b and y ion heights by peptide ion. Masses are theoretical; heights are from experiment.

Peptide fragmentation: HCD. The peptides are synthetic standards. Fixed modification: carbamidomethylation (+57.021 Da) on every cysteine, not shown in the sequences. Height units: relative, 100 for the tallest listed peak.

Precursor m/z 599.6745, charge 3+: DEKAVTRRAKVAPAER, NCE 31
175.1190 | 100 [y_1]
245.0768 | 5 [b_2]
421.2481 | 3 [y_8++]
444.2089 | 10 [b_4]
472.2514 | 12 [y_4]
478.7672 | 23 [b_8++]
499.2987 | 16 [y_9++]
514.2858 | 7 [b_9++]
543.2773 | 20 [b_5]
543.2885 | 20 [y_5]
577.3492 | 3 [y_10++]
578.3333 | 8 [b_10++]
627.8675 | 10 [b_11++]
627.8731 | 10 [y_11++]
642.3569 | 14 [y_6]
663.3860 | 8 [b_12++]
677.4073 | 6 [y_12++]
712.9258 | 11 [y_13++]
747.4310 | 14 [b_14++]
770.4519 | 7 [y_7]
800.4261 | 4 [b_7]
811.9523 | 97 [b_15++]
841.4890 | 13 [y_8]
841.4946 | 13 [y_15++]

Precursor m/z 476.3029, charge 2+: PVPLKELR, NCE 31
175.1190 | 4 [y_1]
197.1284 | 20 [b_2]
273.1739 | 1 [y_4++]
288.2030 | 10 [y_2]
294.1812 | 1 [b_3]
329.7159 | 2 [y_5++]
378.2423 | 100 [y_6++]
407.2653 | 1 [b_4]
417.2456 | 5 [y_3]
427.7766 | 5 [y_7++]
545.3406 | 21 [y_4]
658.4246 | 11 [y_5]
664.4028 | 1 [b_6]
755.4774 | 97 [y_6]
854.5458 | 2 [y_7]

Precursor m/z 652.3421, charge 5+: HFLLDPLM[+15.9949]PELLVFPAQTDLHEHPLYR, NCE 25
175.1190 | 6 [y_1]
285.1346 | 5 [b_2]
362.1949 | 27 [b_6++]
398.2187 | 3 [b_3]
418.7369 | 16 [b_7++]
427.5509 | 4 [y_10+++]
492.2546 | 29 [b_8++]
511.3027 | 5 [b_4]
526.2671 | 67 [y_13+++]
532.7855 | 11 [y_8++]
548.3191 | 6 [y_4]
575.2899 | 27 [y_14+++]
590.2989 | 8 [y_9++]
605.3022 | 5 [b_10++]
608.3127 | 10 [y_15+++]
626.3297 | 53 [b_5]
640.8228 | 15 [y_10++]
661.8443 | 12 [b_11++]
685.3780 | 8 [y_5]
704.8521 | 18 [y_11++]
718.3864 | 15 [b_12++]
723.3824 | 25 [b_6]
740.3706 | 16 [y_12++]
759.0672 | 74 [y_19+++]
767.9205 | 15 [b_13++]
788.8970 | 100 [y_13++]
808.0790 | 15 [y_20+++]
836.4665 | 49 [b_7]
862.4312 | 49 [y_14++]
911.9654 | 29 [y_15++]
968.5074 | 17 [y_16++]
983.5019 | 33 [b_8]
1025.0494 | 11 [y_17++]
1089.5708 | 5 [y_18++]

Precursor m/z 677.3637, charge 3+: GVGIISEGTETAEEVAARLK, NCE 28
147.1128 | 1 [y_1]
157.0972 | 9 [b_2]
214.1186 | 18 [b_3]
260.1969 | 1 [y_2]
327.2027 | 19 [b_4]
329.2239 | 1 [y_6++]
416.2980 | 2 [y_3]
440.2867 | 4 [b_5]
458.2665 | 1 [y_8++]
487.3351 | 3 [y_4]
527.3188 | 1 [b_6]
544.3090 | 1 [y_10++]
558.3722 | 7 [y_5]
608.8303 | 1 [y_11++]
657.4406 | 4 [y_6]
659.3541 | 3 [y_12++]
687.8648 | 16 [y_13++]
752.3861 | 16 [y_14++]
786.4832 | 4 [y_7]
795.9021 | 82 [y_15++]
852.4442 | 100 [y_16++]
908.9862 | 3 [y_17++]
915.5258 | 6 [y_8]
937.4969 | 38 [y_18++]
986.5629 | 4 [y_9]
1087.6106 | 5 [y_10]
1216.6532 | 2 [y_11]
1317.7009 | 1 [y_12]
1374.7223 | 1 [y_13]

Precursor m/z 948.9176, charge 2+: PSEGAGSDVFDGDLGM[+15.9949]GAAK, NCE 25
147.1128 | 16 [y_1]
185.0921 | 17 [b_2]
218.1499 | 16 [y_2]
289.1870 | 6 [y_3]
314.1347 | 28 [b_3]
346.2085 | 19 [y_4]
371.1561 | 11 [b_4]
493.2439 | 12 [y_5]
499.2147 | 8 [b_6]
550.2654 | 32 [y_6]
586.2467 | 18 [b_7]
663.3494 | 100 [y_7]
701.2737 | 47 [b_8]
778.3763 | 8 [y_8]
792.3539 | 12 [y_17++]
800.3421 | 36 [b_9]
835.3978 | 64 [y_9]
856.8752 | 16 [y_18++]
900.3912 | 11 [y_19++]
947.4105 | 16 [b_10]
950.4247 | 46 [y_10]
1062.4375 | 39 [b_11]
1097.4932 | 71 [y_11]
1196.5616 | 29 [y_12]
1234.4858 | 26 [b_13]
1311.5885 | 22 [y_13]
1398.6206 | 16 [y_14]
1455.6421 | 45 [y_15]
1526.6792 | 12 [y_16]
1583.7006 | 19 [y_17]

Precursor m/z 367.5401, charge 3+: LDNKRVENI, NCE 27
132.1019 | 73 [y_1]
229.1183 | 50 [b_2]
428.2378 | 84 [b_7++]
485.2592 | 81 [b_8++]
494.2645 | 100 [y_8++]
627.3573 | 37 [b_5]

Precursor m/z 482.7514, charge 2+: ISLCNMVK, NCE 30
147.1128 | 17 [y_1]
201.1234 | 22 [b_2]
246.1812 | 5 [y_2]
377.2217 | 4 [y_3]
382.6933 | 7 [y_6++]
474.2381 | 1 [b_4]
491.2646 | 8 [y_4]
651.2953 | 32 [y_5]
764.3793 | 46 [y_6]
851.4114 | 100 [y_7]

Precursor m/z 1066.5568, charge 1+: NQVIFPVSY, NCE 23
182.0812 | 1 [y_1]
243.1088 | 16 [b_2]
269.1132 | 2 [y_2]
342.1772 | 41 [b_3]
455.2613 | 80 [b_4]
465.2344 | 98 [y_4]
602.3297 | 100 [b_5]
612.3028 | 94 [y_5]
699.3824 | 8 [b_6]
725.3868 | 17 [y_6]
798.4509 | 28 [b_7]
824.4553 | 6 [y_7]
885.4828 | 20 [b_8]
952.5139 | 1 [y_8]

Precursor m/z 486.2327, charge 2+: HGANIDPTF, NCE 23
166.0863 | 54 [y_1]
195.0876 | 2 [b_2]
267.1339 | 10 [y_2]
304.6430 | 8 [b_6++]
353.1694 | 13 [b_7++]
364.1867 | 38 [y_3]
403.6932 | 16 [b_8++]
479.2137 | 5 [y_4]
493.2518 | 14 [b_5]
608.2787 | 100 [b_6]
705.3315 | 5 [b_7]
706.3406 | 3 [y_6]
806.3792 | 42 [b_8]

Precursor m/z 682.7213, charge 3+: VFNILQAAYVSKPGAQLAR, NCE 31
175.1190 | 11 [y_1]
247.1441 | 38 [b_2]
356.7086 | 5 [y_7++]
361.1870 | 69 [b_3]
464.2722 | 9 [y_9++]
474.2711 | 15 [b_4]
513.8063 | 4 [y_10++]
595.3380 | 13 [y_11++]
630.8566 | 17 [y_12++]
666.3751 | 41 [y_13++]
712.4100 | 81 [y_7]
730.4044 | 61 [y_14++]
786.9465 | 100 [y_15++]
840.5050 | 12 [y_8]
843.4885 | 29 [y_16++]
900.5099 | 64 [y_17++]
901.0040 | 62 [b_17++]
927.5370 | 38 [y_9]
974.0442 | 11 [y_18++]
1026.6055 | 21 [y_10]
1189.6688 | 15 [y_11]
1260.7059 | 11 [y_12]
1331.7430 | 11 [y_13]